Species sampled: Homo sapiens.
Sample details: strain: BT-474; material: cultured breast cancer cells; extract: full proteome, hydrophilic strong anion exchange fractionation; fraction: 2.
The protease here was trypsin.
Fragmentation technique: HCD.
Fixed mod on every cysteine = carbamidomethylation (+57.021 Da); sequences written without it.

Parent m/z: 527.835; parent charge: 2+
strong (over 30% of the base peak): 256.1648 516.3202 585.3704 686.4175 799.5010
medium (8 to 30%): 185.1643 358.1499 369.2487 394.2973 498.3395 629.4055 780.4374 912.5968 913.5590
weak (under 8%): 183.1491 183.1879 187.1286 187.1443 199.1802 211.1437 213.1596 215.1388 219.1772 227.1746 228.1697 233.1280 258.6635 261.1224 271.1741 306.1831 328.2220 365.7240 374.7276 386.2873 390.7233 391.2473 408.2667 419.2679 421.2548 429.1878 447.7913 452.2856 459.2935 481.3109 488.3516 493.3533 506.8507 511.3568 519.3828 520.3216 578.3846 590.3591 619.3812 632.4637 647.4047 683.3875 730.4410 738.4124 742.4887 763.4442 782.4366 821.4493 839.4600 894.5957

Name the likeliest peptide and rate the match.
  (+43.01)-VILTSPLIR | 0.99

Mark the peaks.
internal-PL-CO: 183.1491
internal-LT-CO: 187.1443
internal-IL-CO: 199.1802
internal-PL: 211.1437
internal-LT: 215.1388
internal-IL: 227.1746
a2: 228.1697
b2: 256.1648
y2-NH3: 271.1741
internal-ILT: 328.2220
b3: 369.2487
y7-H2O++: 391.2473
y8-H2O++: 447.7913
b4-H2O: 452.2856
y4-NH3: 481.3109
y4: 498.3395
y5: 585.3704
y6: 686.4175
y7: 799.5010

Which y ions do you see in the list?
y4, y5, y6 and y7.